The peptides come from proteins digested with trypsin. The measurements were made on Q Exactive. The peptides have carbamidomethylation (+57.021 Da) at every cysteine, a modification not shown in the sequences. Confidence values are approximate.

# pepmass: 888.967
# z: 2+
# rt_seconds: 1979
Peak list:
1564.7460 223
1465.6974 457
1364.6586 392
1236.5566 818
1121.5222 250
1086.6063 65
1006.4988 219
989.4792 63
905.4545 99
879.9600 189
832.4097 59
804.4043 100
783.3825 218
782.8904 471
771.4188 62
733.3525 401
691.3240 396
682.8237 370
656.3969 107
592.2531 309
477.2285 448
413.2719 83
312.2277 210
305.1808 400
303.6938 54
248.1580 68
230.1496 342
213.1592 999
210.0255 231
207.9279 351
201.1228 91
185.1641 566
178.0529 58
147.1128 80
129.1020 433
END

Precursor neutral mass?
1775.919 Da [(m/z − 1.00728) × 2].

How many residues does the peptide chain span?
The peptide has 17 residues.

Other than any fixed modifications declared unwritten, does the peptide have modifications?
No, none to report.

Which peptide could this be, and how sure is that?
IVVTKDDTTIVDGDGTK (confidence 99%)

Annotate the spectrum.
| m/z | ion |
|---|---|
| 213.1592 | b2 |
| 1236.5566 | y12 |
| 185.1641 | a2 |
| 782.8904 | y15^2 |
| 1465.6974 | y14 |
| 477.2285 | y5 |
| 129.1020 | y1-18 |
| 733.3525 | y14^2 |
| 305.1808 | y3 |
| 691.3240 | y7 |
| 1364.6586 | y13 |
| 682.8237 | y13^2 |
| 230.1496 | y2-18 |
| 592.2531 | y6 |
| 1121.5222 | y11 |
| 1564.7460 | y15 |
| 1006.4988 | y10 |
| 312.2277 | b3 |
| 879.9600 | parent-18^2 |
| 656.3969 | b6 |
| 804.4043 | y8 |
| 905.4545 | y9 |
| 201.1228 | int VT |
| 413.2719 | b4 |
| 147.1128 | y1 |
| 248.1580 | y2 |
| 1086.6063 | b10 |
| 989.4792 | y10-17 |
| 771.4188 | b7 |
| 832.4097 | y16^2 |

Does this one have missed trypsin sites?
1 found, after K5.